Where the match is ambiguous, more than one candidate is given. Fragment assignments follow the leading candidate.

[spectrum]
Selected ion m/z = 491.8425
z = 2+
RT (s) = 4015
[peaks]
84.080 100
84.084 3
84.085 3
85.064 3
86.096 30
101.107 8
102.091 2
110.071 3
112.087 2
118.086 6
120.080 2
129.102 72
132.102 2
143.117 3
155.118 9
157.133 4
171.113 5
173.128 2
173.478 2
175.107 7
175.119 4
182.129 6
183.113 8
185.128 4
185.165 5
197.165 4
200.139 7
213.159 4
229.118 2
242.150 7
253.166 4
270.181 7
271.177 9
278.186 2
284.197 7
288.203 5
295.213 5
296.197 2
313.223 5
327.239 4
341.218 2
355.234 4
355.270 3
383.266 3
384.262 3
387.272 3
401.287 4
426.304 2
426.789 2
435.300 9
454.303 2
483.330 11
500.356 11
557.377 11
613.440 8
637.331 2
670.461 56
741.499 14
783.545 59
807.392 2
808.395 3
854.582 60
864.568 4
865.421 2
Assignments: imm. K-NH3 84.080; y8 854.582; y7 783.545; y6 670.461; imm. L/I 86.096; y4 500.356; b5 483.330; y2-NH3 271.177; a1 101.107; b2-NH3 183.113; y5 613.440; b2 200.139; internal GLV 270.181; internal LGL 284.197; internal ALG 242.150; b2-H2O 182.129; y2 288.203; internal LV-CO 185.165; b3-H2O 295.213; b3 313.223; internal LG 171.113; y3 401.287; internal ALGL 355.234; internal LV 213.159; internal AL 185.128; internal AL-CO 157.133; internal LGLV 383.266; y3-NH3 384.262; internal LG-CO 143.117; y1 132.102; b3-NH3 296.197; imm. R-NH3 112.087
Plausible peptides:
* KALGLVIRL, probability 99%
Modifications: none; Elemental formula: C46H87N13O10; Calculated mass: 981.6699 Da; Precursor error: +0.6 ppm; Bond coverage: 8 of 8; From protein: Stalled ribosome sensor GCN1 (GCN1, Q92616); Residues: 2285-2293; Precursor neutral mass: 981.670 Da

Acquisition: The material is from Homo sapiens. Sample details: run type: fraction series; strain: SK-N-MC expressing HLA-A*02:01; material: cells; health: Ewing sarcoma; treatment: interferon gamma; dose: 100 IU/mL; time: 24 h; extract: HLA class I peptides (bb7.2 immunoprecipitation); fraction: 9. Take into account that no protease digestion was applied to these peptides. Run on Orbitrap Fusion, fragmented with HCD.